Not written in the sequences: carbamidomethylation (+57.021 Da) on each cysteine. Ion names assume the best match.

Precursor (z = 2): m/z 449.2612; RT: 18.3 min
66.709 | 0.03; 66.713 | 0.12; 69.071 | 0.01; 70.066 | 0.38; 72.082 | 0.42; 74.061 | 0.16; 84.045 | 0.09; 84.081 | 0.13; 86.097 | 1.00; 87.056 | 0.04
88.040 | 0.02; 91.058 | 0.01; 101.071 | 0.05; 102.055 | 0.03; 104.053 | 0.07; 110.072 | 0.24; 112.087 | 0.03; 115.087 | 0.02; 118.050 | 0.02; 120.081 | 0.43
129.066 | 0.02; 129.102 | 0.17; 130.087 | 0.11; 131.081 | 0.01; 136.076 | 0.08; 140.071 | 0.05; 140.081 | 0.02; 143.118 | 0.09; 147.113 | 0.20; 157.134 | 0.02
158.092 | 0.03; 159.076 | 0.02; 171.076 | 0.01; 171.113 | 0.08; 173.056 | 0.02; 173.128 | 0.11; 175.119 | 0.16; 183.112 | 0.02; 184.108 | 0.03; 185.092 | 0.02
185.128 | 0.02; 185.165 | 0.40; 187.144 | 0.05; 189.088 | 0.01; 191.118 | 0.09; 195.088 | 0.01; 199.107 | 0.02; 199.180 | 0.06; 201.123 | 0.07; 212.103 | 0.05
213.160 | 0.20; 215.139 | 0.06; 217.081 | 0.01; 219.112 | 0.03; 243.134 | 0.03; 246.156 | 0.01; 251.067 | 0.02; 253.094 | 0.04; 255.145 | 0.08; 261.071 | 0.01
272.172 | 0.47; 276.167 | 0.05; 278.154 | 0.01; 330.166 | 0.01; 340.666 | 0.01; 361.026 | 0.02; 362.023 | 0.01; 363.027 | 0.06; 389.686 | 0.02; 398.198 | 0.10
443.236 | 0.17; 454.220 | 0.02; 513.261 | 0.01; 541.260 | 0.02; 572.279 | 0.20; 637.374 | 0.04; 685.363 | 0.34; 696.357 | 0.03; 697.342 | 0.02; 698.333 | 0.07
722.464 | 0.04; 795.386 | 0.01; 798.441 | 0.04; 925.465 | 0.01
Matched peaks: 175.119 [y1+ +R] | 272.172 [y2+ +P] | 443.236 [y4+ +GN] | 572.279 [y5+ +E] | 685.363 [y6+ +L] | 798.441 [y7+ +L] | 213.160 [b2+ +VL] | 158.092 [y1-NH3+] | 255.145 [y2-NH3+] | 185.165 [a2+] | 184.108 [internal-NP-CO] | 212.103 [internal-NP] | 215.139 [internal-LE-CO] | 243.134 [internal-LE] | 70.066 [imm. P] | 72.082 [imm. V] | 84.045 [imm. E-H2O] | 86.097 [imm. L/I] | 87.056 [imm. N] | 102.055 [imm. E] | 112.087 [imm. R-NH3]
Best match: VLLEGNPR
Estimated confidence: very high
Molecular formula: C39H68N12O12
Precursor mass error: -0.1 ppm
Bonds covered: 6 of 7
Protein match: Heme ABC transporter, ATP-binding protein (MXAN_0721, Q1DED4)
Location: 217-224
Taxon: Myxococcus xanthus
Observed mass: 896.508 Da

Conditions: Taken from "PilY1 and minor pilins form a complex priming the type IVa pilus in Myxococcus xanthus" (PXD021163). The biological material was derived from Myxococcus xanthus DK 1622. Enzymatic digestion was performed using trypsin. Mass spectrometer used: Q Exactive.